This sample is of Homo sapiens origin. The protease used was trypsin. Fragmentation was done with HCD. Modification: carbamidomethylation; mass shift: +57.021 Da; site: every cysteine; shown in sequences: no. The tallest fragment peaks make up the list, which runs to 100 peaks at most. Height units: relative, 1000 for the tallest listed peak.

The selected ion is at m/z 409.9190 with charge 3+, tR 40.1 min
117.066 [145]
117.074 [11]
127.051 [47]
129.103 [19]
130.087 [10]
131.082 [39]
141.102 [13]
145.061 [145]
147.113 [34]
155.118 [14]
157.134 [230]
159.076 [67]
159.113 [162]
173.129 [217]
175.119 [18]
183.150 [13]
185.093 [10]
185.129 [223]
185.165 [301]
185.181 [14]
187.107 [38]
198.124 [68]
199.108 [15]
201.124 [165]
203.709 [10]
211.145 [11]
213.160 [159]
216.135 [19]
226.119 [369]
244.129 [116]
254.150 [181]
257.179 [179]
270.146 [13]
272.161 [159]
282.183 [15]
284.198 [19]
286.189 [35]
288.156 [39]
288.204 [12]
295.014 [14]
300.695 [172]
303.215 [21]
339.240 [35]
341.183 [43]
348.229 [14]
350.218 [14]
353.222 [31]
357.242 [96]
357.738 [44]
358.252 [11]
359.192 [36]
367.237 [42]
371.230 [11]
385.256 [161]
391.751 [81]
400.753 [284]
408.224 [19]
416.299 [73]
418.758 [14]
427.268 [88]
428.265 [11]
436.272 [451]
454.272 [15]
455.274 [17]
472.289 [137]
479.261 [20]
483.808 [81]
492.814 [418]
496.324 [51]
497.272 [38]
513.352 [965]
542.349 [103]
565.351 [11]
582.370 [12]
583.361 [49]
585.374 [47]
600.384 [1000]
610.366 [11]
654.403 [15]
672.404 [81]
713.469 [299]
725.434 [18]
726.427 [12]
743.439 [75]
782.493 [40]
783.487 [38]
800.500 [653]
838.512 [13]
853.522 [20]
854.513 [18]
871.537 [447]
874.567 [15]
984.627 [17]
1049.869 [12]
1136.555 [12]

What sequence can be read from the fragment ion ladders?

Precursor neutral mass is 1226.735 Da (m/z 409.9190, charge state 3+).

y fragments, read from the C-terminus, starting with one water and one proton (19.018):
y1 147.113: +128.095 = K
y2 303.215: +156.102 = R
y3 416.299: +113.084 = L/I
y4 513.352: +97.053 = P
y5 600.384: +87.032 = S
y6 713.469: +113.085 = L/I
y7 800.500: +87.031 = S
y8 871.537: +71.037 = A
y9 984.627: +113.090 = L/I
Final y -> MH+: 243.12 = possibly D + K, or G + W, or R + S (order not shown)

b ladder (N-terminus first), start = proton (1.007):
b2 145.061: +144.054 = possibly G + S (order not shown)
b3 244.129: +99.068 = V

These steps get as far as <144.054>VLASLSPLRK, leaving the gaps open. Leu and Ile weigh the same, so both are written L.

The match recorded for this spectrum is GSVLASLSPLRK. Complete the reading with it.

144.054: GS, 144.053 by calculation
The peptide's calculated mass is 1226.735 Da.

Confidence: 99%
Matched peaks:
mz,ion
147.11,y1
303.22,y2
416.30,y3
513.35,y4
257.18,y4++
600.38,y5
300.70,y5++
713.47,y6
357.24,y6++
800.50,y7
400.75,y7++
871.54,y8
436.27,y8++
984.63,y9
492.81,y9++
542.35,y10++
145.06,b2
244.13,b3
129.10,y1-H2O
130.09,y1-NH3
286.19,y2-NH3
496.32,y4-NH3
582.37,y5-H2O
583.36,y5-NH3
348.23,y6-H2O++
782.49,y7-H2O
391.75,y7-H2O++
853.52,y8-H2O
854.51,y8-NH3
427.27,y8-H2O++
483.81,y9-H2O++
127.05,b2-H2O
226.12,b3-H2O
497.27,b6-H2O
117.07,a2
216.14,a3
131.08,AS-CO internal
157.13,LA-CO internal
159.08,AS internal
159.11,SV-CO internal
173.13,SL-CO internal
183.15,PL-CO internal
185.09,SP internal
185.13,LA internal
185.17,VL-CO internal
187.11,SV internal
201.12,SL internal
211.15,PL internal
213.16,VL internal
254.15,LAS-H2O internal
270.15,SLS-H2O internal
272.16,LAS internal
284.20,VLA internal
288.16,SLS internal
359.19,ASLS internal
371.23,SVLA internal